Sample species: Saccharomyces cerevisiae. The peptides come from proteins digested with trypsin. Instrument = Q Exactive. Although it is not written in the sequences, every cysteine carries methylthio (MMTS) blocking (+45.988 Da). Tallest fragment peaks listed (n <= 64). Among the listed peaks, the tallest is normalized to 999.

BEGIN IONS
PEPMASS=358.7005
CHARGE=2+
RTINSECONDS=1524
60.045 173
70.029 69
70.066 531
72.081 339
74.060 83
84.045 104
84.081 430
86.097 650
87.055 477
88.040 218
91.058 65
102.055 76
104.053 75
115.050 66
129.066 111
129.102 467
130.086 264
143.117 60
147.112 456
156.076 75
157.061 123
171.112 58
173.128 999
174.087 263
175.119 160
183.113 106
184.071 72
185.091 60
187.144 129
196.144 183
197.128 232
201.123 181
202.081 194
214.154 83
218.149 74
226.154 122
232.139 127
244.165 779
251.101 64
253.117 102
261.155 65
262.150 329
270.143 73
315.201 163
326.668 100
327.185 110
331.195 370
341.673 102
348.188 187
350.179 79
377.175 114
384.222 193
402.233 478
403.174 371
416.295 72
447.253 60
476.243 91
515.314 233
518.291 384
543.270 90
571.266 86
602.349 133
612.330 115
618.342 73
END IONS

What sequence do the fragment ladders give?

From precursor m/z 358.7005 and charge 2+, the neutral mass comes to 715.386 Da.

With water plus a proton (19.018) as the starting point, the y ladder from the C-terminus reads:
y1 147.112: +128.094 = K
y2 244.165: +97.053 = P
y3 331.195: +87.030 = S
y4 402.233: +71.038 = A
y5 515.314: +113.081 = L/I
y6 602.349: +87.035 = S
The last y ion falls 114.04 short of MH+, which corresponds to N

The spectrum is assigned to NSLASPK, calculated mass 715.386 Da. These steps cannot tell L from I.

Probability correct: 99%
Labelled peaks: 244.165 y2 | 86.097 immonium L/I | 70.066 immonium P | 402.233 y4 | 87.055 a1 | 129.102 y1-H2O | 147.112 y1 | 84.081 immonium K-NH3 | 331.195 y3 | 130.086 y1-NH3 | 174.087 a2 | 515.314 y5 | 202.081 b2 | 384.222 y4-H2O | 60.045 immonium S | 602.349 y6 | 226.154 y2-H2O | 184.071 b2-H2O